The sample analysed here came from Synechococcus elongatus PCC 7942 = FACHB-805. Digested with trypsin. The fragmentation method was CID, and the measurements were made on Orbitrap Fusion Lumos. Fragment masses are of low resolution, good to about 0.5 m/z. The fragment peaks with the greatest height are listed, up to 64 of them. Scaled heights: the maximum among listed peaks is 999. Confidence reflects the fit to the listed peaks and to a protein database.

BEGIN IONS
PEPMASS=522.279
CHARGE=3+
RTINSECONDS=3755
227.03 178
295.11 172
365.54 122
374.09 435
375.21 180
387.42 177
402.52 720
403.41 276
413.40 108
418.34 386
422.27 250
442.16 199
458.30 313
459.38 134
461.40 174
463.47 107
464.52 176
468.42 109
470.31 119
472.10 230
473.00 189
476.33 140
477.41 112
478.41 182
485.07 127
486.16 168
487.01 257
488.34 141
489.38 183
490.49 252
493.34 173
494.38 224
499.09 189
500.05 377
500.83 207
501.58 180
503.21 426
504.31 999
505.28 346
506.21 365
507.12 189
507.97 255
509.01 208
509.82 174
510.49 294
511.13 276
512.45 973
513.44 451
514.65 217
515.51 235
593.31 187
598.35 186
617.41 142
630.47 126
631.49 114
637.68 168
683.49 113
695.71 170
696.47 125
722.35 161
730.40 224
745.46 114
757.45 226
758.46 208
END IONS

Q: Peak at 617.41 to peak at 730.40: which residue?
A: The distance between the peaks is 112.99, which fits the residue mass of leucine or isoleucine (L/I), 113.08.

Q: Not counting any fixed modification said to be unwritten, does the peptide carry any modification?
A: Yes, list a TMT 6/10/11-plex tag on the N-terminus and oxidation on M9.

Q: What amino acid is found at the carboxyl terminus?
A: Arginine, symbol R.

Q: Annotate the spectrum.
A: y5 = 593.31; y6 +E = 722.35; y7^2+ +L = 418.34; y9^2+ +AL = 510.49; b4 = 617.41; b5 +L = 730.40; b6^2+ +L = 422.27; b7^2+ +E = 487.01

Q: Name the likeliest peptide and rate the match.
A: [TMT6plex]-TQSALLEAM[Oxidation]AER
Chance of being right: 99%

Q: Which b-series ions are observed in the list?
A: b4, b5, b6 and b7.